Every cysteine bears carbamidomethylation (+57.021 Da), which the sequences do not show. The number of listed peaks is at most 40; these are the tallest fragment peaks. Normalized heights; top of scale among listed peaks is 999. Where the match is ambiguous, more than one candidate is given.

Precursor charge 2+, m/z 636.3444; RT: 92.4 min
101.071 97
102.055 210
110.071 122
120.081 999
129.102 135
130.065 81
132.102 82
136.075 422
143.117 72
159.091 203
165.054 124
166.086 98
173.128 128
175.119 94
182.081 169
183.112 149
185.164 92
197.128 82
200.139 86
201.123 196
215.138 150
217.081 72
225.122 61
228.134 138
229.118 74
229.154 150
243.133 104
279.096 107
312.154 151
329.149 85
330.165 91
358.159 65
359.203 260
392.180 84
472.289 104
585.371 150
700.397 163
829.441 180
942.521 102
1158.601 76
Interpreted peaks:
m/z 102.055: Imm-E
m/z 173.128: a2
m/z 175.119: y1
m/z 183.112: b2-H2O
m/z 201.123: b2
m/z 312.154: b3-H2O
m/z 330.165: b3
m/z 358.159: LED internal
m/z 359.203: y3
m/z 472.289: y4
m/z 585.371: y5
m/z 700.397: y6
m/z 829.441: y7
m/z 942.521: y8
m/z 1158.601: y10
Candidate: LSELEDLLPSR
Chance of being right: 99%
PTMs: none
Molecular formula: C55H94N14O20
Calculated mass: 1270.6769 Da
Share of listed intensity explained: 35%
Bonds covered: 9 of 10
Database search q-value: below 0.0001
Source protein: DnaJ homolog subfamily A member 2 (dnaja2b, Q7ZVS0)
Protein positions: 350-360
Protein's organism: Danio rerio
Measured neutral mass: 1270.674 Da

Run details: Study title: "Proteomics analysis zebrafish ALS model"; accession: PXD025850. Organism of origin: Danio rerio. Proteomics of 6 day old zebrafish larvae comparing a stable C9orf72 knockdown line (C9-miR, synthetic miRNA) with wild-type siblings. The study asks how reduced C9orf72 function alters the larval proteome in an ALS/FTD model. Larvae lysed, TCA/acetone precipitation, urea, DTT reduction, iodoacetamide alkylation, trypsin digestion, C18 ZipTip cleanup; Easy-nLC II nanoLC on C18 column coupled to Q Exactive, data-dependent top17, 140 min gradient. Cleaved with trypsin. These spectra were measured on Q Exactive.